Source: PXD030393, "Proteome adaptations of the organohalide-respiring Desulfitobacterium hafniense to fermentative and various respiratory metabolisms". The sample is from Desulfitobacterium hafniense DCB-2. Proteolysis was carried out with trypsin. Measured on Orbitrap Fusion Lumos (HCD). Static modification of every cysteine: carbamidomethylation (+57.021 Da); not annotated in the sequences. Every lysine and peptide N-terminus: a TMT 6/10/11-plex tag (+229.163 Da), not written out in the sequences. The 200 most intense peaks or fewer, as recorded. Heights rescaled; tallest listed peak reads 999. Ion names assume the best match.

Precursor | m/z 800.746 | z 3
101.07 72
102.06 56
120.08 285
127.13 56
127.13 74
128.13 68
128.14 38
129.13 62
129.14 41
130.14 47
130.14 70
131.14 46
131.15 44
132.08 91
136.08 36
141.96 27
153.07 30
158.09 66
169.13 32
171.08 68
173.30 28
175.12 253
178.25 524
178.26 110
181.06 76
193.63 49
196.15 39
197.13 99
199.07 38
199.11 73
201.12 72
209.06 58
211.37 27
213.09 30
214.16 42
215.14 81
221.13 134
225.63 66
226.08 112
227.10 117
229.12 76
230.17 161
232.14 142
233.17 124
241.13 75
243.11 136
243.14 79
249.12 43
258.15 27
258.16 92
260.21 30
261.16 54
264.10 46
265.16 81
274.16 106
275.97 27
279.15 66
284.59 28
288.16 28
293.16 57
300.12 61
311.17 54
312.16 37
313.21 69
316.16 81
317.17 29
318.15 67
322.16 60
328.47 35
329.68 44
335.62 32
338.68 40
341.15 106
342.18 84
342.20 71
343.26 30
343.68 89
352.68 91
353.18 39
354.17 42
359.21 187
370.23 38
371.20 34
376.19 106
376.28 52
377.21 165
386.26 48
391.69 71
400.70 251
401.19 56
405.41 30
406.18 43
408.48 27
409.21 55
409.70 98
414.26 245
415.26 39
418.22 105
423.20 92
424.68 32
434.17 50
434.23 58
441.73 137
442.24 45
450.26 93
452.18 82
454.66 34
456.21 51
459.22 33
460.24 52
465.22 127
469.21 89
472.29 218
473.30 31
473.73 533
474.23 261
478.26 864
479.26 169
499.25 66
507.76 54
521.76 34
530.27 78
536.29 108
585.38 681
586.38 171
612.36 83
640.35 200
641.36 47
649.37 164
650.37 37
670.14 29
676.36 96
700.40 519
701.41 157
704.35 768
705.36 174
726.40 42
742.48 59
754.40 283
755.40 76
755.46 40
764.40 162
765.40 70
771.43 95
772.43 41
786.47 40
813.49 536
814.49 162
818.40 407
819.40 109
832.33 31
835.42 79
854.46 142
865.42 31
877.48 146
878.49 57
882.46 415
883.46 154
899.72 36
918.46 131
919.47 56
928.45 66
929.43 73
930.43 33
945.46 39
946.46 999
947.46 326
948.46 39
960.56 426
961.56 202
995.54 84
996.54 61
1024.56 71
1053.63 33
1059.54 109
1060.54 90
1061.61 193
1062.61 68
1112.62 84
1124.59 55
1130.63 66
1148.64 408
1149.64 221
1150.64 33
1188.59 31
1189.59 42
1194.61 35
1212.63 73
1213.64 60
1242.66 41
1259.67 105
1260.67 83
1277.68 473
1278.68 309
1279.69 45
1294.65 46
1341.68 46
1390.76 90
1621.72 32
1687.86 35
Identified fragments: Q immonium 101.07 | E immonium 102.06 | F immonium 120.08 | reporter 127.13 | reporter 127.13 | reporter 128.13 | reporter 128.14 | reporter 129.13 | reporter 129.14 | reporter 130.14 | reporter 130.14 | reporter 131.14 | reporter 131.15 | y2-NH3++ 153.07 | y1-NH3 158.09 | y1 175.12 | intact tag 230.17 | y2-CH4SO 258.16 | y2 322.16 | int PEN 341.15 | int IDI 342.20 | int QIE-H2O 353.18 | y3-CH4SO 359.21 | int QIE 371.20 | int FID 376.19 | b1 377.21 | y3-NH3 406.18 | b2-CH4SO 414.26 | b2-CH4SO 13C 415.26 | y3 423.20 | a2 450.26 | b2-H2O 460.24 | int PENQ 469.21 | y4-CH4SO 472.29 | y4-CH4SO 13C 473.30 | b2 478.26 | b2 13C 479.26 | y4 536.29 | y5-CH4SO 585.38 | y5-CH4SO 13C 586.38 | b4-CH4SO 640.35 | b4-CH4SO 13C 641.36 | y5 649.37 | y5 13C 650.37 | a4 676.36 | y6-CH4SO 700.40 | y6-CH4SO 13C 701.41 | b4 704.35 | b4 13C 705.36 | b5-CH4SO 754.40 | b5-CH4SO 13C 755.40 | y6 764.40 | y6 13C 765.40 | y7-CH4SO 813.49 | y7-CH4SO 13C 814.49 | b5 818.40 | b5 13C 819.40 | y7 877.48 | y7 13C 878.49 | b6-CH4SO 882.46 | b6-CH4SO 13C 883.46 | a6 918.46 | a6 13C 919.47 | b6-H2O 928.45 | b6-NH3 929.43 | b6 946.46 | b6 13C 947.46 | b6 13C2 948.46 | y8-CH4SO 960.56 | y8-CH4SO 13C 961.56 | b7-CH4SO 995.54 | b7-CH4SO 13C 996.54 | y8 1024.56 | b7 1059.54 | b7 13C 1060.54 | y9-CH4SO 1061.61 | y9-CH4SO 13C 1062.61 | b8-CH4SO 1124.59 | y10-CH4SO 1148.64 | y10-CH4SO 13C 1149.64 | y10-CH4SO 13C2 1150.64 | b8 1188.59 | b8 13C 1189.59 | y10 1212.63 | y10 13C 1213.64 | y11-CH4SO 1277.68 | y11-CH4SO 13C 1278.68 | y11-CH4SO 13C2 1279.69 | y11 1341.68 | y12-CH4SO 1390.76
Putative peptide: M[Oxidation]TPENQIESTFIDILTM[Oxidation]R (99%)
Mods: oxidation on M1 and oxidation on M17
Elemental formula: C100[13C]4H171N24[15N]O35S2
Theoretical neutral mass: 2399.1915 Da
Cleavages seen: 15 of 17
Source protein: Type I restriction enzyme endonuclease subunit (Dhaf_3955, B8FSI0)
Neutral mass: 2399.216 Da